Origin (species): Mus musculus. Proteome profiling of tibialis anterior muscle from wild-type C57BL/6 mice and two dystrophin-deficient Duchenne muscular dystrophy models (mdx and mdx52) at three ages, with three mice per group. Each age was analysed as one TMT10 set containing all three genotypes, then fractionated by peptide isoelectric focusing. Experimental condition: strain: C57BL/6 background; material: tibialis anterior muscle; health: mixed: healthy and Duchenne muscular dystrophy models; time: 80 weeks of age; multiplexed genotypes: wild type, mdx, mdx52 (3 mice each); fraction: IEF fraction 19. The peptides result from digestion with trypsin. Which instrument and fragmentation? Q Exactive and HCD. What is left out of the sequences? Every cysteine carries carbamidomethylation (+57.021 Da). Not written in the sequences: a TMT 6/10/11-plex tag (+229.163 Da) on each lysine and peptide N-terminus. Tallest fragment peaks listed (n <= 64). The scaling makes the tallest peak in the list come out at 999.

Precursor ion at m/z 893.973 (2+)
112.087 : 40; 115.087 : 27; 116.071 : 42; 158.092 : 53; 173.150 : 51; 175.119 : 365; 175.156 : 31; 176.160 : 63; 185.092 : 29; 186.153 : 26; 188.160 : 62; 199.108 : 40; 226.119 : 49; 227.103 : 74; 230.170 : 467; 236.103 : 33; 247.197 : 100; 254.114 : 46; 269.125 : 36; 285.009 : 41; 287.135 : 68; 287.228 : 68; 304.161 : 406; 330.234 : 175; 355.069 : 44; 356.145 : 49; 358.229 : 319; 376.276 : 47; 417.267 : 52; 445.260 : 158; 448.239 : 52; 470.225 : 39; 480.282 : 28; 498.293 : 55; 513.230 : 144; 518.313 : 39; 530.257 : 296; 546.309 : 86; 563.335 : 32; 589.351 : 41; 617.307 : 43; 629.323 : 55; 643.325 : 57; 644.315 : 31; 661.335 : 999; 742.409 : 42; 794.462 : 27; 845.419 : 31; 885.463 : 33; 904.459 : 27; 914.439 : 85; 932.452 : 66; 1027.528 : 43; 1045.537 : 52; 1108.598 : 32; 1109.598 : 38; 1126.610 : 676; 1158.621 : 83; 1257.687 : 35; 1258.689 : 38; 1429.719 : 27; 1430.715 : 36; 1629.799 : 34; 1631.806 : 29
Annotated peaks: 112.087 [imm R-NH3], 158.092 [y1-NH3], 175.119 [y1], 185.092 [internal-PS], 199.108 [internal-PE-CO], 227.103 [internal-PE], 230.170 [cleaved tag], 287.135 [y2-NH3], 304.161 [y2], 330.234 [a1], 356.145 [internal-PEE], 358.229 [b1], 417.267 [a2], 445.260 [b2], 498.293 [internal-PSSIL], 513.230 [y4-NH3], 518.313 [a3], 530.257 [y4], 546.309 [b3], 629.323 [y5], 643.325 [b4-H2O], 644.315 [b4-NH3], 661.335 [b4], 742.409 [y6], 845.419 [b6], 885.463 [precursor-NH3²⁺], 904.459 [a7], 914.439 [b7-H2O], 932.452 [b7], 1027.528 [b8-H2O], 1045.537 [b8], 1108.598 [y10-H2O], 1109.598 [y10-H2O+i], 1126.610 [y10], 1158.621 [b9], 1257.687 [b10], 1258.689 [b10+i], 1429.719 [y13], 1430.715 [y13+i]
Sequence: QSTDPSSILVPEER
ID confidence: high
Molecular formula: C73[13C]4H128N19[15N]O28
Theoretical neutral mass: 1785.9311 Da
Intensity explained: 83%
Backbone bonds with an ion: 11 of 13
Taxon: Mus musculus
Precursor neutral mass: 1785.931 Da
Residues whose order the peaks leave open: P5-S6, P11-E12